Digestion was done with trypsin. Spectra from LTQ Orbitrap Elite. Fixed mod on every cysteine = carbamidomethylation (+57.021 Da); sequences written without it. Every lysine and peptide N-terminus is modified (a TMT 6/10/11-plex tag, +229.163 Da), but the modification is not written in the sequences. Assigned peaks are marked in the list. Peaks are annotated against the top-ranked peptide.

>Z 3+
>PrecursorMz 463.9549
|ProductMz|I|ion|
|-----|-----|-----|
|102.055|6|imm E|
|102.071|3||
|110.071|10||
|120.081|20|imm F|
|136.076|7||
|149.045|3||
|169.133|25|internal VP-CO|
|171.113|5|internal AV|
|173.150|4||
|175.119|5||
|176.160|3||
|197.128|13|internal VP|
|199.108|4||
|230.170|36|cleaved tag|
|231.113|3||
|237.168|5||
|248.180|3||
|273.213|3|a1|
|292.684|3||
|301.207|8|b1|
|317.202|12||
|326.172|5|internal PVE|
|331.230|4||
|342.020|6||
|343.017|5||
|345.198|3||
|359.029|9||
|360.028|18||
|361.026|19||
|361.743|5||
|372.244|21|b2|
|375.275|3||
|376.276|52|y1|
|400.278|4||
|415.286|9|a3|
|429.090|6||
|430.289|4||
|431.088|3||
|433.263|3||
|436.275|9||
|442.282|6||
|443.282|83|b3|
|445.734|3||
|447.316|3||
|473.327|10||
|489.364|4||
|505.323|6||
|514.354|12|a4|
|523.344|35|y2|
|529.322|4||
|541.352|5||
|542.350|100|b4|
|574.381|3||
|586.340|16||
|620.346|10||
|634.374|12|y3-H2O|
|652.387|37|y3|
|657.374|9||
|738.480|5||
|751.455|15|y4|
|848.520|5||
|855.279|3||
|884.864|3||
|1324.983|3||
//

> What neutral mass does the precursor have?
(m/z − 1.00728) × 3 = 1388.843 Da.

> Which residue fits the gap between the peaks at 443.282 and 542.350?
Peak-to-peak difference 99.068; matches valine (V), residue mass 99.068.

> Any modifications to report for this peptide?
No modification to report.

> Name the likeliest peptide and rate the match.
AAAVPVEFK
ID confidence: very strong, 99%

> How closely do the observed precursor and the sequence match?
From the calculated m/z, 463.9551, an error of -0.3 ppm follows.

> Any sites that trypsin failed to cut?
Count: 0.

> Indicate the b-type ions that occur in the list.
b1, b2, b3 and b4.

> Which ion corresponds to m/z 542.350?
The signal at m/z 542.350 is annotated b4: the first 4 residues (AAAV), charge 1+.